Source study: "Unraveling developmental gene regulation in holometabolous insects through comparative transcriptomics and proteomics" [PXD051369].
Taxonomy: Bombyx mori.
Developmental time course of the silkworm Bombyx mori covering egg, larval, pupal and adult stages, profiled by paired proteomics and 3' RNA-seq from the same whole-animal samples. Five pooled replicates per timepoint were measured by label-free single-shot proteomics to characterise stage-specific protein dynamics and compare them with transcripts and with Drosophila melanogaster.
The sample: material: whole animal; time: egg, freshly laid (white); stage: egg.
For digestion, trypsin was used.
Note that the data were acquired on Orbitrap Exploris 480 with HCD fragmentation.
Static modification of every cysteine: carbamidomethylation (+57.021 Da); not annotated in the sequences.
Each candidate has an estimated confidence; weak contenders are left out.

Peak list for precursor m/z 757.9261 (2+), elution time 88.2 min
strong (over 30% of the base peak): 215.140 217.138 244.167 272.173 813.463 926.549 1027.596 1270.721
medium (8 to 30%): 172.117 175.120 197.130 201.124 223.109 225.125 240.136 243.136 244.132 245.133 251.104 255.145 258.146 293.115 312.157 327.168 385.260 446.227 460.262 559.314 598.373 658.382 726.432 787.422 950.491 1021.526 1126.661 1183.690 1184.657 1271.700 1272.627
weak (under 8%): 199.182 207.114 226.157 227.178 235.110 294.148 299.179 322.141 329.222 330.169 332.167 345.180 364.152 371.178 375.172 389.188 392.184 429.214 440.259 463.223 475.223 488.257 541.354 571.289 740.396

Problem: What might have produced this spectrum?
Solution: MLSGVTISQGGVIPR
Confidence in the match: very high

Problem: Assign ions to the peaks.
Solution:
175.12  y1
272.17  y2
385.26  y3
541.35  y5
598.37  y6
726.43  y7
813.46  y8
926.55  y9
1027.60  y10
1126.66  y11
1183.69  y12
1270.72  y13
245.13  b2
332.17  b3
389.19  b4
488.26  b5
255.15  y2-NH3
371.18  b4-H2O
217.14  a2
460.26  a5
197.13  TI-H2O internal
201.12  LS internal
215.14  TI internal
240.14  LSG-H2O internal
244.13  SGV internal
258.15  LSG internal
345.18  SGVT internal

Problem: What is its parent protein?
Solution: Histone H2A (H2AX-L, B9X1S6), residues 94 to 108.

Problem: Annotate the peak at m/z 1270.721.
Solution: At m/z 1270.721 the ion is y13, which denotes the last 13 residues (SGVTISQGGVIPR), charge 1+.

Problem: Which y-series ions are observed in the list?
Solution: y1, y2, y3, y5, y6, y7, y8, y9, y10, y11, y12 and y13.